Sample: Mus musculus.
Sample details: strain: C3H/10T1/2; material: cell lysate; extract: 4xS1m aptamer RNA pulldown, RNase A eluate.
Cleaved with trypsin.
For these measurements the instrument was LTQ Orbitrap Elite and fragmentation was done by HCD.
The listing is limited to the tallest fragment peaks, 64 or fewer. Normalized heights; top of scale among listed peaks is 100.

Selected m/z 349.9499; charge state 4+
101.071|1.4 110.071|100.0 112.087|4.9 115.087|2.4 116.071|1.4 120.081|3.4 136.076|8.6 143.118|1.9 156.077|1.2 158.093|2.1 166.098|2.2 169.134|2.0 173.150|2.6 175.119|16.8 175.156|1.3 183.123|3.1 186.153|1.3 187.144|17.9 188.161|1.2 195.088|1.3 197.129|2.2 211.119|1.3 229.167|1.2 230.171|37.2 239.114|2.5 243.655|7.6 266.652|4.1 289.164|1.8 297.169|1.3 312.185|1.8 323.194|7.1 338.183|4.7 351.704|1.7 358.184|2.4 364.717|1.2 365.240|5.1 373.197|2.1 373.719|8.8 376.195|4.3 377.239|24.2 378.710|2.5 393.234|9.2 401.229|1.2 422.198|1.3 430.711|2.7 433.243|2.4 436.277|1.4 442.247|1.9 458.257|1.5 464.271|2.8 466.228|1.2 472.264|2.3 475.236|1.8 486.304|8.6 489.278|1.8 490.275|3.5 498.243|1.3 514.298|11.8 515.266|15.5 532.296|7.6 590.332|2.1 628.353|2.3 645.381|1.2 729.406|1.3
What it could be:
  (+229.16)-FHHTIGGSRR (confidence 99%)
Modifications: a TMT 6/10/11-plex tag on the N-terminus
Error: +1.3 ppm
Explained intensity: 70%
Cleavages seen: 7 of 9
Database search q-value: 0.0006
Explained peaks: y1 (175.12); y5 (532.30); y5²⁺ (266.65); y6 (645.38); y6²⁺ (323.19); y7²⁺ (373.72); y8²⁺ (442.25); b1 (377.24); b2 (514.30); b5²⁺ (433.24); b7²⁺ (490.28); y1-NH3 (158.09); y3-NH3 (401.23); y5-NH3 (515.27); y6-NH3 (628.35); y7-NH3 (729.41); a2 (486.30); int HT-CO (211.12); int HT (239.11); int GGSR (358.18); Imm-H (110.07); Imm-R-NH3 (112.09); Imm-F (120.08); whole tag (230.17)